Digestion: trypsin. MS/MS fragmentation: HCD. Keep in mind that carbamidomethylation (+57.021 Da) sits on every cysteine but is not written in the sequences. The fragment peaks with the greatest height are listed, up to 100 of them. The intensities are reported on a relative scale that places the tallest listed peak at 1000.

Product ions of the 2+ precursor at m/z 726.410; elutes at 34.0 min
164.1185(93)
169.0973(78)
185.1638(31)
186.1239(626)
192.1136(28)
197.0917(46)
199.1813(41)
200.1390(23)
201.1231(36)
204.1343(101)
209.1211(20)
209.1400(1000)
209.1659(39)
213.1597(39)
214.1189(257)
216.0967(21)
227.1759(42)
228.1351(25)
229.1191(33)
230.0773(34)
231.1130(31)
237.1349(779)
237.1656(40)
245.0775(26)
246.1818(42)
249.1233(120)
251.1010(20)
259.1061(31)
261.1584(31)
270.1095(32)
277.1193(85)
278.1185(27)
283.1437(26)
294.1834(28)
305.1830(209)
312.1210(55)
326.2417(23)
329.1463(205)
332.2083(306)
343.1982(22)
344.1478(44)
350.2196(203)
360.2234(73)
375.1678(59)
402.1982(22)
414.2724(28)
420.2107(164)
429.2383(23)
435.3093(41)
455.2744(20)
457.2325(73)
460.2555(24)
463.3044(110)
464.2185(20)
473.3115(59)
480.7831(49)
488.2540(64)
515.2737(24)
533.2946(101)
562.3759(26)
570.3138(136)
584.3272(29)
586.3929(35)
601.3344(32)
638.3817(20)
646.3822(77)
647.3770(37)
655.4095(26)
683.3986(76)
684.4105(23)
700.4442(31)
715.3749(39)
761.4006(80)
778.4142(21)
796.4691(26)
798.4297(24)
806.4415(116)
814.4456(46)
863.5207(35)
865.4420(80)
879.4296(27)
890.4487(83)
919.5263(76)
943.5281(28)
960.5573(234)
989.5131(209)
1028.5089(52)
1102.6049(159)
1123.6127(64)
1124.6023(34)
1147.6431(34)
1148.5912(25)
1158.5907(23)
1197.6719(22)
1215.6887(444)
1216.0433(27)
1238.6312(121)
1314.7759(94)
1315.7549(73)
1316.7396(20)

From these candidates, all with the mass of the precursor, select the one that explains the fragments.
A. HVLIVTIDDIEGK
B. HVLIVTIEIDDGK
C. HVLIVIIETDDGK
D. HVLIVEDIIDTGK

D; HVLIVEDIIDTGK. Compare the matched b and y ions: 11 for A, 11 for B, 10 for C and 17 for D.

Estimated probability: 99%
Annotated peaks:
internal VL-CO 185.1638
y2-H2O 186.1239
internal LI-CO 199.1813
internal VE-CO 201.1231
y2 204.1343
a2 209.1400
internal VL 213.1597
internal LI 227.1759
internal VE 229.1191
b2 237.1349
internal ED 245.0775
y3 305.1830
b3-H2O 332.2083
internal VED 344.1478
b3 350.2196
y4-H2O 402.1982
y4 420.2107
a4 435.3093
internal IVED 457.2325
b4 463.3044
y5 533.2946
b5 562.3759
y6 646.3822
y7 761.4006
b7 806.4415
y8 890.4487
b8 919.5263
y9 989.5131
y10 1102.6049
b10 1147.6431
y11-H2O 1197.6719
y11 1215.6887